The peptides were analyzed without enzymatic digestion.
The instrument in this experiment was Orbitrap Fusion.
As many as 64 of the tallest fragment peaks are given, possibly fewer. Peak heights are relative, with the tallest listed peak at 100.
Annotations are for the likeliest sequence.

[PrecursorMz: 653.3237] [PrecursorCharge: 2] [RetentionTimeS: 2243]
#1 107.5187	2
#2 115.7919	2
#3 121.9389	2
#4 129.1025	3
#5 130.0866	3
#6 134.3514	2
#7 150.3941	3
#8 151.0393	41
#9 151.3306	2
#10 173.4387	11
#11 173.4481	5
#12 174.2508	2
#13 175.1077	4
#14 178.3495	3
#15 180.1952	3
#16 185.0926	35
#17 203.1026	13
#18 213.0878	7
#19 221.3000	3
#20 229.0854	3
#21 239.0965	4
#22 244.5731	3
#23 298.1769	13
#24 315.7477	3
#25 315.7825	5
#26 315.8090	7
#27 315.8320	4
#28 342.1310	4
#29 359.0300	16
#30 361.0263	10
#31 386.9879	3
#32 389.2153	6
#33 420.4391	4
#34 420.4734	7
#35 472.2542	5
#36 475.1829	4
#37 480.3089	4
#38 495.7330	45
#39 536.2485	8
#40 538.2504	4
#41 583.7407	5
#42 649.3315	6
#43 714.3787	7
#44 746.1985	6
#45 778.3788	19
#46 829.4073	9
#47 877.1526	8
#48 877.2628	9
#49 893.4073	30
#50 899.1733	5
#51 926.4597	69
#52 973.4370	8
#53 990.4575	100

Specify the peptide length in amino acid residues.
Residues: 11.

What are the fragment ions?
389.2153 = y3+ +NQK | 536.2485 = y4+ +M[Oxidation] | 649.3315 = y5+ +I | 778.3788 = y6+ +E | 893.4073 = y7+ +D | 990.4575 = y8+ +P | 495.7330 = y8++ | 203.1026 = b2+ +TT | 129.1025 = y1-H2O+ | 130.0866 = y1-NH3+ | 472.2542 = y4-CH4SO+ | 714.3787 = y6-CH4SO+ | 829.4073 = y7-CH4SO+ | 926.4597 = y8-CH4SO+ | 973.4370 = y8-NH3+ | 185.0926 = b2-H2O+ | 298.1769 = b3-H2O+ | 175.1077 = a2+ | 213.0878 = internal-PD | 342.1310 = internal-PDE

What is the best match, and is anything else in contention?
#1 TTLPDEIM[Oxidation]NQK, firm